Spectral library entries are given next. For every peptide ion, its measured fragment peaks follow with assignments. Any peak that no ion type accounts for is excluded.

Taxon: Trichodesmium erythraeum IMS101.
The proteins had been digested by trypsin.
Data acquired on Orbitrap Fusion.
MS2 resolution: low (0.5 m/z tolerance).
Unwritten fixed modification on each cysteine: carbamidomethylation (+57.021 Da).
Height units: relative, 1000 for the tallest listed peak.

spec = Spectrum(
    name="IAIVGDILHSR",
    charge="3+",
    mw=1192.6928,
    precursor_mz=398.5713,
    peakList=[(157.04, 900, "y1-H2O or a2"), (175.06, 481, "y1"), (185.13, 587, "b2"), (262.14, 331, "y2"), (381.21, 200, "y3-H2O"), (512.26, 634, "y4"), (625.34, 668, "y5"), (740.41, 276, "y6"), (797.40, 1000, "y7"), (879.35, 156, "y8-NH3"), (896.47, 402, "y8")]
)
Confidence: 0.99